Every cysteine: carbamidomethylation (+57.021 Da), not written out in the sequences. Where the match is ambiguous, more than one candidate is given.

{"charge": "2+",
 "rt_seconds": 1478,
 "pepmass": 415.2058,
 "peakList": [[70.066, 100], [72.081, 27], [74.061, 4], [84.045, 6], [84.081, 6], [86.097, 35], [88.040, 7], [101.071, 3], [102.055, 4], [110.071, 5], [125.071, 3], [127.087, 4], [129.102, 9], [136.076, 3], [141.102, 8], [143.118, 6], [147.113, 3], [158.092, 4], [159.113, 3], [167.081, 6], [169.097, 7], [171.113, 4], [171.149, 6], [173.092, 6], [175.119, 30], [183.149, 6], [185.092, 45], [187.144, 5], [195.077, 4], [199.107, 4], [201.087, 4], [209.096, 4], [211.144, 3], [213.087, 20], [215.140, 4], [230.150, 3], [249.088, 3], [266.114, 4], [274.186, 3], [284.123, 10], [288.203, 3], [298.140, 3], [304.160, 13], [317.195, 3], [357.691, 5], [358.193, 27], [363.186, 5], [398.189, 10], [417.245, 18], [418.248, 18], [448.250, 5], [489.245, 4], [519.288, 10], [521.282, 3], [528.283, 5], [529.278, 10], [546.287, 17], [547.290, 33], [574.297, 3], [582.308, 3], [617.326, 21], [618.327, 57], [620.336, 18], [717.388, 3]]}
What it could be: {"DPAEIER": "99%"}
Monoisotopic mass: 828.3977 Da; Error: -0.8 ppm; Source protein: Luciferase-like domain-containing protein (RAM_11815, A0A9R0NUG8); Protein positions: 204-210; Protein's organism: Amycolatopsis mediterranei; Neutral mass: 828.397 Da; Residues whose order the peaks leave open: none
Interpreted peaks: 175.119 [y1 +R] | 304.160 [y2 +E] | 417.245 [y3 +I] | 546.287 [y4 +E] | 617.326 [y5 +A] | 357.691 [y6++ +P] | 213.087 [b2 +DP] | 284.123 [b3 +A] | 158.092 [y1-NH3] | 195.077 [b2-H2O] | 266.114 [b3-H2O] | 88.040 [a1] | 185.092 [a2] | 141.102 [int(PA-CO)] | 169.097 [int(PA)] | 173.092 [int(AE-CO)] | 201.087 [int(AE)] | 298.140 [int(PAE)] | 70.066 [imm. P] | 84.045 [imm. E-H2O] | 86.097 [imm. L/I] | 102.055 [imm. E]
Another precursor seems to contribute: LPTATATR/2 at m/z 415.74, with 211.144 [b2] | 448.250 [y4] | 519.288 [y5] | 620.336 [y6] | 717.388 [y7]

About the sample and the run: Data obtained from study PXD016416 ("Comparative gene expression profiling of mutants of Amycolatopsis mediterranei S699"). The sample comes from Amycolatopsis mediterranei S699. Conditions of this sample: material: cells. Digested with trypsin. The data come from Q Exactive.